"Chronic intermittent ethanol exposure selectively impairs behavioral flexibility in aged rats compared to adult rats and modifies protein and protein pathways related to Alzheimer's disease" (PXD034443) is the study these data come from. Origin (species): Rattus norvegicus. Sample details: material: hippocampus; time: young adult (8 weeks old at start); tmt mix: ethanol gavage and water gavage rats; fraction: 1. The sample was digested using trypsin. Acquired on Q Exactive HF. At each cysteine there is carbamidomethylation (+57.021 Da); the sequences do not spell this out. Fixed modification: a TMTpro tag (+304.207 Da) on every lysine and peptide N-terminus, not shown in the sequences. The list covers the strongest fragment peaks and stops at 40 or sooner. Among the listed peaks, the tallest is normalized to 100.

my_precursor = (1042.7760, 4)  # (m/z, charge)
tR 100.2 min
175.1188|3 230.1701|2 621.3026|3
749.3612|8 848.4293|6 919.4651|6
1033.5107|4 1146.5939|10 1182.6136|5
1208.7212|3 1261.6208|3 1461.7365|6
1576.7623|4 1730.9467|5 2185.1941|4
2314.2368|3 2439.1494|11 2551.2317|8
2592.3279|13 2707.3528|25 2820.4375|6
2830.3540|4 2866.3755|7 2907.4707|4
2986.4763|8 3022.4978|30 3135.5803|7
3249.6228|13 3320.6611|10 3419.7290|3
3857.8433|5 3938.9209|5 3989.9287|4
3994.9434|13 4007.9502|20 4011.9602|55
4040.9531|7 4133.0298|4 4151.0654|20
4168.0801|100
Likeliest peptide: GLATFCLDKDALRDEYDDLSDLNAVQMESVR (very strong, 99%)
Monoisotopic mass: 4167.0750 Da
Mass error: -0.0 ppm
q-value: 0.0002
Protein match: Membrane-associated progesterone receptor component 2 (Pgrmc2, Q5XIU9)
Location: 148-178
Precursor neutral mass: 4167.075 Da
Order not shown by the fragments: G1-D8, K9-D10, A11-D14, Y16-D17, M27-V30
Fragment matches: 175.12 = y1, 621.30 = y5, 749.36 = y6, 848.43 = y7, 919.47 = y8, 1033.51 = y9, 1146.59 = y10, 1182.61 = b8, 1261.62 = y11, 1461.74 = y13, 1576.76 = y14, 2185.19 = b14, 2314.24 = b15, 2439.15 = y21, 2592.33 = b17, 2707.35 = b18, 2820.44 = b19, 2907.47 = b20, 2986.48 = y23, 3022.50 = b21, 3135.58 = b22, 3249.62 = b23, 3320.66 = b24, 3419.73 = b25, 4168.08 = parent